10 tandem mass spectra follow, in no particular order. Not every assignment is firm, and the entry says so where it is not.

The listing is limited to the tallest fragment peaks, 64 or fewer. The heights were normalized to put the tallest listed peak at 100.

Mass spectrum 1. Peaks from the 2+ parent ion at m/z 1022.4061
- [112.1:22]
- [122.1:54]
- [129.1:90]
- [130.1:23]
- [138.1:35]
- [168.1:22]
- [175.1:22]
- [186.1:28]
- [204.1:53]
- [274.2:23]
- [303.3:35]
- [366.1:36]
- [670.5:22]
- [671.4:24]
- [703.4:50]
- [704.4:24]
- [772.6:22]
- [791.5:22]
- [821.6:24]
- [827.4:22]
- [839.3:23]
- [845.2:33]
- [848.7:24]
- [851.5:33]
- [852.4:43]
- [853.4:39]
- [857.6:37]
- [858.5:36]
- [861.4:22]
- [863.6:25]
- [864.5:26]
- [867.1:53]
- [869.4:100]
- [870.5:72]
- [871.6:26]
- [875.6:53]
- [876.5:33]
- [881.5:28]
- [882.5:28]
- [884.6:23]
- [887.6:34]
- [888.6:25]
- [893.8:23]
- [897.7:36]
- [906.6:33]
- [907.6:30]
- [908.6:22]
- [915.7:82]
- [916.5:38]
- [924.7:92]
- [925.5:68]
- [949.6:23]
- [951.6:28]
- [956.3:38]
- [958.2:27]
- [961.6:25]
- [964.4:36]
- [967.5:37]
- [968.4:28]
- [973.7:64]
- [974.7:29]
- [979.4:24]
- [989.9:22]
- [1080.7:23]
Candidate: TS(ph)S(ph)KESSPIPS(ph)PTSDRK
Confidence: 20%
Other possibilities: T(ph)SS(ph)KESSPIPS(ph)PTSDRK 15%; T(ph)S(ph)SKESSPIPS(ph)PTSDRK 15%; TSSKES(ph)S(ph)PIPS(ph)PTSDRK 15%
The site of the modification is ambiguous.
Measured neutral mass: 2042.798 Da
Peak identities (best match):
y2 303.3
y6 703.4
y7 870.5
y8 967.5
y9 1080.7
b8 964.4
y1-H2O 129.1
y8-H3PO4 869.4
b9-H3PO4 979.4
a7 839.3
precursor-H3PO4^2 973.7
y6+i 704.4
y7+i 871.6
y8+i 968.4

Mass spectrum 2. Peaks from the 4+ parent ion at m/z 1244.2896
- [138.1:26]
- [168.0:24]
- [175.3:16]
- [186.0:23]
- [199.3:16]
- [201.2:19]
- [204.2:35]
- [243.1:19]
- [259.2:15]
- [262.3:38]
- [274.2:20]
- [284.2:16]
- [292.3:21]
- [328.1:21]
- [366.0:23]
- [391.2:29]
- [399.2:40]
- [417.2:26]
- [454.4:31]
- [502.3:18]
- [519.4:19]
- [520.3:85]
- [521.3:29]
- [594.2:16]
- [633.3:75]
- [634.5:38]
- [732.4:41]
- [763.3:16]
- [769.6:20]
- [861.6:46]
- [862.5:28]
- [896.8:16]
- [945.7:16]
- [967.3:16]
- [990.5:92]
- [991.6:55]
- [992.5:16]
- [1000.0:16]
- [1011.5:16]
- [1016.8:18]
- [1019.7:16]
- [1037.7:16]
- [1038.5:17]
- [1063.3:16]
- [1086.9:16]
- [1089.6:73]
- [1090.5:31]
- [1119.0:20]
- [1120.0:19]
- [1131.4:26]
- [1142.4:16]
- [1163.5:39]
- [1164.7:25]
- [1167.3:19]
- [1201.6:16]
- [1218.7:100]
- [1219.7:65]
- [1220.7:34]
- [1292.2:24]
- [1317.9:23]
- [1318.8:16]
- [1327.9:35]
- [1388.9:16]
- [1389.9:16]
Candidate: no peptide assigned
Measured neutral mass: 4973.129 Da

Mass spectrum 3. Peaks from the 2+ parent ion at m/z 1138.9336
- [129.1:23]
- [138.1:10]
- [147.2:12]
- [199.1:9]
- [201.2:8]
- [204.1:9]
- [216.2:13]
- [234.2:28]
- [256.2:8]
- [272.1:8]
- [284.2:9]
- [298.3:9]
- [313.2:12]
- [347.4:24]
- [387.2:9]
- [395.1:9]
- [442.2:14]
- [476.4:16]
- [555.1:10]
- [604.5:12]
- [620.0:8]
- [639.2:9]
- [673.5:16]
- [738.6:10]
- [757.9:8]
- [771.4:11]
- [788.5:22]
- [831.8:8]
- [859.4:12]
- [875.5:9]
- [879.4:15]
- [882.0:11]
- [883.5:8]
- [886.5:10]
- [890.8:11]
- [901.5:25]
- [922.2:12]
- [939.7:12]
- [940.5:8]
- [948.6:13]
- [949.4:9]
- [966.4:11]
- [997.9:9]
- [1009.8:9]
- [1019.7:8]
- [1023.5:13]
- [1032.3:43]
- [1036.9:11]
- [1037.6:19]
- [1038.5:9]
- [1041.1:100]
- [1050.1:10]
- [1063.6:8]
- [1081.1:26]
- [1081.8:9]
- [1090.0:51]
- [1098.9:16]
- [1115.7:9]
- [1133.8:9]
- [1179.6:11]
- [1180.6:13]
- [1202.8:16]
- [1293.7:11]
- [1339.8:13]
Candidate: ANDES(ph)NEHSDVIDS(ph)QELSK
Confidence: 85%
Other possibilities: ANDESNEHS(ph)DVIDS(ph)QELSK 10%
The site of the modification is ambiguous.
Calculated monoisotopic mass: 2275.8519 Da | Measured neutral mass: 2275.853 Da
Peak identities (best match):
y1 147.2
y2 234.2
y3 347.4
y4 476.4
y5 604.5
y6 771.4
y7 886.5
b10 1179.6
y2-H2O 216.2
y6-H3PO4 673.5
y7-H3PO4 788.5
y10-H3PO4 1115.7
y11-H3PO4 1202.8
y12-H3PO4 1339.8
y15-H3PO4^2 875.5
b3-NH3 284.2
b8-H3PO4 879.4
b11-H3PO4 1180.6
b12-H3PO4 1293.7
b15^2 or y8-H3PO4 901.5
precursor-H3PO4^2 1090.0

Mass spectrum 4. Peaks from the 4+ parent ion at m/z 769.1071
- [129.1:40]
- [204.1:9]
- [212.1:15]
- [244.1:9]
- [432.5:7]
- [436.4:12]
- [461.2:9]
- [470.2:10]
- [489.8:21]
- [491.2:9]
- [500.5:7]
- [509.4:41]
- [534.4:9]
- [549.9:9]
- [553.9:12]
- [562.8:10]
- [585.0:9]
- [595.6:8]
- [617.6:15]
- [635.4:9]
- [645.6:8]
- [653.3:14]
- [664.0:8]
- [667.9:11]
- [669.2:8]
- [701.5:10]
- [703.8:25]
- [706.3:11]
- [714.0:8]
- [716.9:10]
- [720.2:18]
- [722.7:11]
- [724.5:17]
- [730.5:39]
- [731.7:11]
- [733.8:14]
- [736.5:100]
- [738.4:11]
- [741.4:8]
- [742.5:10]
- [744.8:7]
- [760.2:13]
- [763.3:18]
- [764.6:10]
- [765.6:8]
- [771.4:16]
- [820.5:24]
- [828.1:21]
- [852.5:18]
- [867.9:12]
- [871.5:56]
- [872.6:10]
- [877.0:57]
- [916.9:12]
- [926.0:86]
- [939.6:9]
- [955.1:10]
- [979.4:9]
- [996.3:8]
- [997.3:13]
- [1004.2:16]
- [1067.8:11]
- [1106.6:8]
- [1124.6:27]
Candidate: unknown
Measured neutral mass: 3072.399 Da

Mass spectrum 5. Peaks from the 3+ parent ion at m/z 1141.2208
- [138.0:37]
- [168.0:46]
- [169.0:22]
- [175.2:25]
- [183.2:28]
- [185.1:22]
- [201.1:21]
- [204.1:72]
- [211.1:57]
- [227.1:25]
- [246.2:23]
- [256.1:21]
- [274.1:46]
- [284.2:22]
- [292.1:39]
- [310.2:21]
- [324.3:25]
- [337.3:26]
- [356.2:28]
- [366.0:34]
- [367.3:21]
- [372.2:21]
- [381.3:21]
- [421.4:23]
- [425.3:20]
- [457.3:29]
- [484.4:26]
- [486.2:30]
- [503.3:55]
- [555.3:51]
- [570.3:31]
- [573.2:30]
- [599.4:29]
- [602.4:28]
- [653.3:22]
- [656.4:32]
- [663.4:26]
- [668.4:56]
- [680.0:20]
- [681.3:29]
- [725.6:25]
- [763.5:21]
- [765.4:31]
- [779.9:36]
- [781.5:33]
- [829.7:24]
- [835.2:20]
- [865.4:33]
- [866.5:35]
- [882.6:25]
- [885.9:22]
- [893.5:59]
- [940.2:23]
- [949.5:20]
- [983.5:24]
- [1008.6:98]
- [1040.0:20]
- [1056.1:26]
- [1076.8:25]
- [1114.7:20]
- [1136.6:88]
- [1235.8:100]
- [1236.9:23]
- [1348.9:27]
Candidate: unassigned
Measured neutral mass: 3420.641 Da

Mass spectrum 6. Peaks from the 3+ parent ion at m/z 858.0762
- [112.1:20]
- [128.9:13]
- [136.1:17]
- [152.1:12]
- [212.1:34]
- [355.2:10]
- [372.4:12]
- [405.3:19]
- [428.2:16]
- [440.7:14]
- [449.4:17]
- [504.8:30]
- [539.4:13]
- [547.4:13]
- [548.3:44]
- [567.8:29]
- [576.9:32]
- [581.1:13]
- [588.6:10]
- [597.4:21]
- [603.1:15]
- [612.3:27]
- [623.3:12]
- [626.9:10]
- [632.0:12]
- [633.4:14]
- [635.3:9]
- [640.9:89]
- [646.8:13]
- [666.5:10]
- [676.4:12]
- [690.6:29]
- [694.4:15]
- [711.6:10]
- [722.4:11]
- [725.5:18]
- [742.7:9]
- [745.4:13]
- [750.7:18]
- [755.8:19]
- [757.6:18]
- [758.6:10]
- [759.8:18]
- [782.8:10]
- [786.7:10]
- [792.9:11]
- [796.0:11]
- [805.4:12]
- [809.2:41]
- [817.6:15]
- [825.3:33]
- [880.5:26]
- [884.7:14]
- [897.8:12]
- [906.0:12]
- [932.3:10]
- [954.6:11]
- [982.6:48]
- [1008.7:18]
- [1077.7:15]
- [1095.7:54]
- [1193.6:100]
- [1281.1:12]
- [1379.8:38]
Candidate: REHASIDAQSGAGVPNPSTSAS(ph)PKK
Confidence: 70%
Other possibilities: REHASIDAQSGAGVPNPSTS(ph)ASPKK 15%; REHASIDAQSGAGVPNPST(ph)SASPKK 5%
The site of the modification is ambiguous.
Measured neutral mass: 2571.207 Da
Peak identities (best match):
y3 372.4
y4 539.4
y9 982.6
y11 1193.6
y11^2 597.4
y12^2 646.8
b3^2 212.1
b6 694.4
b8 880.5
b9 1008.7
b9^2 504.8
b11^2 576.9
b12^2 612.3
b13^2 640.9
b14 1379.8
b16^2 796.0
y9-H3PO4 884.7
b6-H2O 676.4
b13-H2O^2 632.0
b3-H2O or b7^2 405.3
b10^2 or y11-H3PO4^2 548.3
y13-H2O^2 or a6 666.5
b14^2 or y15-H3PO4^2 690.6
b10 or y11-H3PO4 1095.7
precursor-H3PO4^3 825.3

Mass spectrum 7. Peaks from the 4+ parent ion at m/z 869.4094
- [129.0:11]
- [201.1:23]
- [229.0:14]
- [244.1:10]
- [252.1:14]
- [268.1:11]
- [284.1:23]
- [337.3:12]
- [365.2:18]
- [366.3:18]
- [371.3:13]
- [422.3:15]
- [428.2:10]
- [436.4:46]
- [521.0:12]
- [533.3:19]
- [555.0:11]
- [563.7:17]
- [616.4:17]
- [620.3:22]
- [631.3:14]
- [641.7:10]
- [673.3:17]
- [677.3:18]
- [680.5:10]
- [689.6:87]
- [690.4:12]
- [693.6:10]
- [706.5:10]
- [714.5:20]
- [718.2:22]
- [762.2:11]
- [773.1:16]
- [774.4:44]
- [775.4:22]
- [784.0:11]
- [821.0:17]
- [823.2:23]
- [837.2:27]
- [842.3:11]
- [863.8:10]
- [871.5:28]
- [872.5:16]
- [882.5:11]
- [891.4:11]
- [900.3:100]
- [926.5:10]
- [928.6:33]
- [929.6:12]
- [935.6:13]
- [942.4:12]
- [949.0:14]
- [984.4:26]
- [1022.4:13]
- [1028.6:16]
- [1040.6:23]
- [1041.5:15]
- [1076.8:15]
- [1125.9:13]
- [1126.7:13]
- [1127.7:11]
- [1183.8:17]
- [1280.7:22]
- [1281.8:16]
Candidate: VVS(ph)PPAT(ph)PDNPADSPAPGPLGPPGPTGPPGPPGPPR
Confidence: 75%
Other possibilities: VVS(ph)PPATPDNPADS(ph)PAPGPLGPPGPTGPPGPPGPPR 20%
The site of the modification is ambiguous.
Measured neutral mass: 3473.608 Da
Peak identities (best match):
y6 620.3
y7 677.3
y8 774.4
y9 871.5
y9^2 436.4
y10 928.6
y12 1126.7
y13 1183.8
y14 1280.7
y15^2 689.6
y16^2 718.2
y18^2 823.2
y20^2 900.3
y21^2 935.6
y22^2 984.4
b6 631.3
b3-H3PO4 268.1
b4-H3PO4 365.2
b6-H3PO4 533.3
b7-H3PO4 714.5
b9-H3PO4 or y21-H2O^2 926.5
b21-H2O^2 or b10-H3PO4 1040.6
y8+i 775.4
y9+i 872.5
y10+i 929.6
y12+i 1127.7
y14+i 1281.8

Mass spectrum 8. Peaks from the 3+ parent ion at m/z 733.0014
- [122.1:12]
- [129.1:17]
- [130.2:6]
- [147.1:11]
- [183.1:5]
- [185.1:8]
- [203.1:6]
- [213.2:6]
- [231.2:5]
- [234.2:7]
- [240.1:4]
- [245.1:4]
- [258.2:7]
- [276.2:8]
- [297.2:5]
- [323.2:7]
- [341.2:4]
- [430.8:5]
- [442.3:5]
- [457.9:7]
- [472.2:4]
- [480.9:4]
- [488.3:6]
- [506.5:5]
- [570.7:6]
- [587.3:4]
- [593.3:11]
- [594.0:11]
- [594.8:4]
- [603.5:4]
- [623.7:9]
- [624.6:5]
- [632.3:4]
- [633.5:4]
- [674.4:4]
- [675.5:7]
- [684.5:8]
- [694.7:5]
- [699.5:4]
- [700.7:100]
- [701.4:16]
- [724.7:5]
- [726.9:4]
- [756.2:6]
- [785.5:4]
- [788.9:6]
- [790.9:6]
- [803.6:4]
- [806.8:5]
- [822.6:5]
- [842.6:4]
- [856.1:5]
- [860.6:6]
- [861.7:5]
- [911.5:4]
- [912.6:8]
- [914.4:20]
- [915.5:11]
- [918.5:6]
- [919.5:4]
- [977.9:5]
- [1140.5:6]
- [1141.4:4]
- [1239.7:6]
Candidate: TEAREES(ph)EPEVKEDVIEK
Confidence: 65%
Other possibilities: T(ph)EAREESEPEVKEDVIEK 30%
The site of the modification is ambiguous.
Measured neutral mass: 2195.982 Da
Peak identities (best match):
y1 147.1
y2 276.2
y4 488.3
y5 603.5
y7 860.6
y10^2 593.3
b2 231.2
b5 587.3
b7^2 442.3
y1-H2O 129.1
y2-H2O 258.2
y16-H3PO4^3 623.7
b2-H2O 213.2
b8-H3PO4 914.4
b8-H3PO4^2 457.9
b9-H3PO4^2 506.5
b10-H3PO4 1140.5
b10-H3PO4^2 570.7
b15-H3PO4^2 856.1
b16-H3PO4^2 912.6
a2 203.1
precursor-H3PO4^3 700.7
b8-H3PO4+i 915.5
b10-H3PO4+i 1141.4

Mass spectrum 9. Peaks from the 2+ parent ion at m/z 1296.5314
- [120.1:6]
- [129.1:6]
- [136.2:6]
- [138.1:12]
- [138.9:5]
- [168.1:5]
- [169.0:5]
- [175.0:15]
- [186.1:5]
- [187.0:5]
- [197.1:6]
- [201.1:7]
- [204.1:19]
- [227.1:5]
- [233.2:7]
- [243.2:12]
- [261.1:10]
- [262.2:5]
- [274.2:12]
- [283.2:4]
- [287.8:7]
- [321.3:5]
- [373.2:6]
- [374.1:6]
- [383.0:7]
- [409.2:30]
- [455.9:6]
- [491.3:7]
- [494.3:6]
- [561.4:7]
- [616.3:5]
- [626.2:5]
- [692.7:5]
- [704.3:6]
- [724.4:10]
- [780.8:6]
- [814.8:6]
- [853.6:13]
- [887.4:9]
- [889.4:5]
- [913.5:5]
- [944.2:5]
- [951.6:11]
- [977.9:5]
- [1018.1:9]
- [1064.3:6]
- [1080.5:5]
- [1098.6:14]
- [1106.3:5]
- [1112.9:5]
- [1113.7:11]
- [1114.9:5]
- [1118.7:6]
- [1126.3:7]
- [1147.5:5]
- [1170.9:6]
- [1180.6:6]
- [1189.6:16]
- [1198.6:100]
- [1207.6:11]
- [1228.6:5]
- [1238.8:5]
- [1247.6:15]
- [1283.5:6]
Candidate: AESGDS(ph)LGS(ph)EDRDLLYSIDAYR
Confidence: 40%
Other possibilities: AES(ph)GDSLGS(ph)EDRDLLYSIDAYR 35%; AES(ph)GDS(ph)LGSEDRDLLYSIDAYR 20%
The site of the modification is ambiguous.
Measured neutral mass: 2591.048 Da
Peak identities (best match):
y1 175.0
y3 409.2
y6 724.4
y7 887.4
y9 1113.7
y10 1228.6
b2 201.1
b15^2 853.6
y17-H3PO4^2 1018.1
y20-H3PO4^2 1147.5
precursor-H3PO4^2 1247.6
imm(Y) 136.2
y9+i 1114.9

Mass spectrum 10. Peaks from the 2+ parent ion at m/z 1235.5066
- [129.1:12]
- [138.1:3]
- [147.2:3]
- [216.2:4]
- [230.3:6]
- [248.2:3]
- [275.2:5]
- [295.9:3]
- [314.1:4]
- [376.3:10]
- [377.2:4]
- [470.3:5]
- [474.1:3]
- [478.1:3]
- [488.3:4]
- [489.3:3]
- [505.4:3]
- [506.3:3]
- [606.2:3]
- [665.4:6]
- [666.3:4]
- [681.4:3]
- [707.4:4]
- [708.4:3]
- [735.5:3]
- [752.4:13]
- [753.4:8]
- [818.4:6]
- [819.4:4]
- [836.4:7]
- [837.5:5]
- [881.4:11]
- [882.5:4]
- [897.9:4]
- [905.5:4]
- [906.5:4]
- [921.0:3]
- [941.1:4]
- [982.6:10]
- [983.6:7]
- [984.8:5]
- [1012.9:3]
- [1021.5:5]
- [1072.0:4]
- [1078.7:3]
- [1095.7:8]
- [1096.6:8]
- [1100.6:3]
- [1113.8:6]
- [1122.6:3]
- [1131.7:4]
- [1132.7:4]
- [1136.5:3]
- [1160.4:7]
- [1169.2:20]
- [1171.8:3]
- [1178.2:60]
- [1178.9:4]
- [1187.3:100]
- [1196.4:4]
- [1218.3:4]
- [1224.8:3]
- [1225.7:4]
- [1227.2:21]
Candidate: ETTC(cam)SKES(ph)NEELTESC(cam)ETKK
Confidence: 85%
Other possibilities: ETTC(cam)S(ph)KESNEELTESC(cam)ETKK 10%
The site of the modification is ambiguous.
Calculated monoisotopic mass: 2468.9924 Da | Measured neutral mass: 2468.999 Da
Peak identities (best match):
y1 147.2
y2 275.2
y3 376.3
y4 505.4
y5 665.4
y6 752.4
y7 881.4
y8 982.6
y9 1095.7
b6 707.4
b7 836.4
y1-H2O 129.1
y4-NH3 488.3
y6-NH3 735.5
b3-H2O 314.1
b4-H2O 474.1
b7-H2O 818.4
b8-H3PO4 905.5
y6+i 753.4
y8+i 983.6

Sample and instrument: Organism of origin: Homo sapiens. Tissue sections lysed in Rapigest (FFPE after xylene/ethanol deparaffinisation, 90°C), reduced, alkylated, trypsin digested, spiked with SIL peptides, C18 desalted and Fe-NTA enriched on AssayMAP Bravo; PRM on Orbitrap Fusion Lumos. MS used: Orbitrap Fusion Lumos. Fragment tolerance: 0.5 m/z.